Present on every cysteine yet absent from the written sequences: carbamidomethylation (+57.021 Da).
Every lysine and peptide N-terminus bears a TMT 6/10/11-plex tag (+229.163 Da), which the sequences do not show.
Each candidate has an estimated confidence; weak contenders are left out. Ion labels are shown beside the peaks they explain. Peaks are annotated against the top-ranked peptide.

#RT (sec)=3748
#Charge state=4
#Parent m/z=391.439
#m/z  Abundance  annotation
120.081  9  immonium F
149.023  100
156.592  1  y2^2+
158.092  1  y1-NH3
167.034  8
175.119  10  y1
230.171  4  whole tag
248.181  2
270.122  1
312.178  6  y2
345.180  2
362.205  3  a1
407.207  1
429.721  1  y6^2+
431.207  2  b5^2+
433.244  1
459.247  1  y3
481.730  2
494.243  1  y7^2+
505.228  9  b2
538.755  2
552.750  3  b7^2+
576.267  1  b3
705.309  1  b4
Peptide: CDAERENFHR
Confidence in the match: confident
Formula: C61[13C]4H100N21[15N]O21S | Monoisotopic mass: 1561.7259 Da | Explained intensity: 31% | Cleavages seen: 7 of 9 | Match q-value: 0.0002 | Taxon: Homo sapiens | Neutral mass: 1561.727 Da | Residues whose order the peaks leave open: C1-D2, E6-N7

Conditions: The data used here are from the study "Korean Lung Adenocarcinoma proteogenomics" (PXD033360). The biological source of the sample is Homo sapiens. Sample conditions: material: lung tissue; clinical group: never-smoker lung adenocarcinoma without EGFR or ALK alteration; extract: tryptic peptides, high-pH reversed-phase fraction, global proteome; fraction: 3. The digestion used trypsin. Spectra were acquired by HCD fragmentation; the instrument was Q Exactive.